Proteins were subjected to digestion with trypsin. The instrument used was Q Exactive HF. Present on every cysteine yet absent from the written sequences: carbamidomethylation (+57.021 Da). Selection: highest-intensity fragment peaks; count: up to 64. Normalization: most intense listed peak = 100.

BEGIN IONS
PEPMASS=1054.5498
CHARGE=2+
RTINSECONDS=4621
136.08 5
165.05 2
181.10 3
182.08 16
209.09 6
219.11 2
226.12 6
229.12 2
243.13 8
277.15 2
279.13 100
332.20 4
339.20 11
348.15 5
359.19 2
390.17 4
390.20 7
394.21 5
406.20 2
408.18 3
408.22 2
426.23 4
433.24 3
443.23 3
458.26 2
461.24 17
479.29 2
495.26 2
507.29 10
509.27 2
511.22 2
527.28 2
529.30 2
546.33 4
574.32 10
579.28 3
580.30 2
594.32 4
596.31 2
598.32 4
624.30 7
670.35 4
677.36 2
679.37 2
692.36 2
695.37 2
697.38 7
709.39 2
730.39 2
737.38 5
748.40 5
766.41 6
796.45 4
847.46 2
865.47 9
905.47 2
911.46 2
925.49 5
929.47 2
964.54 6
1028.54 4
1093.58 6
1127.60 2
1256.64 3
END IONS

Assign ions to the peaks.
136.08 (Y immonium); 182.08 (y1); 219.11 (FA internal); 226.12 (PQ internal); 229.12 (VE internal); 243.13 (b2); 277.15 (IY internal); 279.13 (y2); 332.20 (FAI internal); 339.20 (PQI internal); 348.15 (EFA internal); 359.19 (STAV internal); 390.17 (y3-H2O); 390.20 (b3); 394.21 (PAPQ internal); 408.18 (y3); 426.23 (PQIS internal); 433.24 (a4); 443.23 (b4-H2O); 461.24 (b4); 495.26 (FAIY internal); 507.29 (PAPQI internal); 527.28 (PQIST internal); 546.33 (a5); 574.32 (b5); 594.32 (PAPQIS internal); 598.32 (PQISTA internal); 709.39 (a6); 737.38 (b6); 905.47 (b8); 1256.64 (y12-H2O)

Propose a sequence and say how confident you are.
LEFAIYPAPQISTAVVEPY (0.99)

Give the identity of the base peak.
What appears at m/z 279.13 is y2, namely the last 2 residues (PY), charge 1+.

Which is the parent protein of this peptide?
Tubulin alpha chain (LOC116296994, A0A6P8HZX0, Actinia tenebrosa), residues 167 to 185; number of other genes with the same peptide: 3.

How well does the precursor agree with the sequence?
theoretical_mz=1054.5512; error=-1.3 ppm.